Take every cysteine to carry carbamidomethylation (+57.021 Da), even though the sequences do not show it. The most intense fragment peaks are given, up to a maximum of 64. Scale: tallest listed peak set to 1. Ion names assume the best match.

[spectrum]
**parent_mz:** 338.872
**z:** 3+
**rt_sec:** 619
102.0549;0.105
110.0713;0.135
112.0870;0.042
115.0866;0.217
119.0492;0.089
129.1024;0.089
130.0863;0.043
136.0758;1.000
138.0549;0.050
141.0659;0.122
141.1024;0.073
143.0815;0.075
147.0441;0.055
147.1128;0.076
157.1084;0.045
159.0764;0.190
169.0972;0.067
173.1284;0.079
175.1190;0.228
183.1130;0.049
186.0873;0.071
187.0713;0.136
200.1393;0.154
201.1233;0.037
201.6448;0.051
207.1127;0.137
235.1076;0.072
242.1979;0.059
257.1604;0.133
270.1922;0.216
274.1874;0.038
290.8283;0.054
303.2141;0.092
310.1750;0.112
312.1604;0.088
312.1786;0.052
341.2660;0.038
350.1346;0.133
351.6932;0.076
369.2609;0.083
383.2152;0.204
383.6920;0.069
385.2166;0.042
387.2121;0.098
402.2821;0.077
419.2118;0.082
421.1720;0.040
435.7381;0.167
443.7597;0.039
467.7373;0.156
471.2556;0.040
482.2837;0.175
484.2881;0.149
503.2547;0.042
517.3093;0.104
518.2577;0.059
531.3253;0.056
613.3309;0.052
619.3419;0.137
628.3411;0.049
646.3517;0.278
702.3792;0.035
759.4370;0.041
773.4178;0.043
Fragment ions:
102.0549: immonium E
112.0870: immonium R-NH3
129.1024: y1-H2O
130.0863: y1-NH3
147.1128: y1
201.6448: y3(2+)
242.1979: a2
257.1604: y4-H2O(2+)
270.1922: b2
303.2141: y2
341.2660: a3
369.2609: b3
385.2166: int. EVR
402.2821: y3
484.2881: b4
531.3253: y4
613.3309: b5
628.3411: y5-H2O
646.3517: y5
Candidate: RIVDEVRK
Match confidence: 99%
Lower-ranked matches: n/a
PTMs: none
Calculated mass: 1013.5982 Da
Explained intensity: 25%
Precursor neutral mass: 1013.594 Da
Looks chimeric with: YADAPAM(+15.99)HVAHR/4 at m/z 339.41, with y1 175.1190, b2 235.1076, y2 312.1786, b3 350.1346, y3 383.2152, b4 421.1720, y4 482.2837, y5 619.3419

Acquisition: enzyme=trypsin. Precursors were fragmented using HCD; instrument: Orbitrap Exploris 480.